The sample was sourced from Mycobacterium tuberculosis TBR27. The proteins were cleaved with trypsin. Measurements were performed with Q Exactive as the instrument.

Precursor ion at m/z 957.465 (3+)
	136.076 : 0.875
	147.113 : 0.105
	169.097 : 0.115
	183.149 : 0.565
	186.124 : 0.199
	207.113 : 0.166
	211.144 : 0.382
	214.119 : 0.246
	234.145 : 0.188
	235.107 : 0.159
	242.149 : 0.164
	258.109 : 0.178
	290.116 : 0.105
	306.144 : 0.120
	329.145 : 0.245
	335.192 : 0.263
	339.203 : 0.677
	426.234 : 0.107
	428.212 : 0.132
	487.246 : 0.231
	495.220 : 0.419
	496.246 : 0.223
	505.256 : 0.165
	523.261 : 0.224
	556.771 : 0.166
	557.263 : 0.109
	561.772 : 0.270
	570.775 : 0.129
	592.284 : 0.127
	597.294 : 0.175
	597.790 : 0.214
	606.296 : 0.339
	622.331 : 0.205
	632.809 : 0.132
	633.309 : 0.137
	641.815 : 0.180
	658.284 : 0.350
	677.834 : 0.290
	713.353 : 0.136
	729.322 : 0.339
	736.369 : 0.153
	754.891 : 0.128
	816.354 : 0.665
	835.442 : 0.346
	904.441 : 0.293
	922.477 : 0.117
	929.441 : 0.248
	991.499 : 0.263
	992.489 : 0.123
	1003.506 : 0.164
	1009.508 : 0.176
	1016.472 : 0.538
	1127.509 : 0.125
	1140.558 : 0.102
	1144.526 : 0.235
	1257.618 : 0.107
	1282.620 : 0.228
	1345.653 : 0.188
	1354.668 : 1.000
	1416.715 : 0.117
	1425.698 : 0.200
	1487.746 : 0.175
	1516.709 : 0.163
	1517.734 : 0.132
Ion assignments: 147.113 y1 +K; 234.145 y2 +S; 335.192 y3 +T; 495.220 y4 +C(cam); 658.284 y5 +Y; 729.322 y6 +A; 816.354 y7 +S; 929.441 y8 +L; 1016.472 y9 +S; 1144.526 y10 +Q; 1257.618 y11 +L; 1354.668 y12 +P; 677.834 y12++; 1425.698 y13 +A; 713.353 y13++; 523.261 b6; 622.331 b7 +V; 736.369 b8 +N; 835.442 b9 +V; 922.477 b10 +S; 1009.508 b11 +S; 505.256 b11++; 1140.558 b12 +M; 570.775 b12++; 606.296 b13++ +A; 1282.620 b14 +A; 641.815 b14++; 1516.709 b16 +YA; 1127.509 y10-NH3; 991.499 b11-H2O; 992.489 b11-NH3; 496.246 b11-H2O++; 561.772 b12-H2O++; 597.294 b13-H2O++; 597.790 b13-NH3++; 632.809 b14-H2O++; 633.309 b14-NH3++; 169.097 int AP; 183.149 int PL-CO; 186.124 int VN-CO; 207.113 int AY-CO; 211.144 int PL; 214.119 int VN; 235.107 int AY; 242.149 int LQ; 290.116 int SMA; 306.144 int AAY; 339.203 int PLQ; 426.234 int PLQS; 136.076 imm(Y); 1517.734 b16 isotope
Leading candidate: GTGGHIVNVSSMAAYAPLQSLSAYC(cam)TSK (99%)
Elemental formula: C123H196N34O41S2
Share of listed intensity explained: 86%
Cleavages seen: 22 of 27
Source protein: Probable oxidoreductase EphD (ephD, P9WGS3)
Residues: 451-478
Precursor neutral mass: 2869.373 Da
Looks chimeric with: ADAAVAAGADVVGSDDLIER/2 at m/z 957.97, with 258.109 b3; 329.145 b4; 428.212 b5; 904.441 y8; 1003.506 y9; 1345.653 y13; 1487.746 y15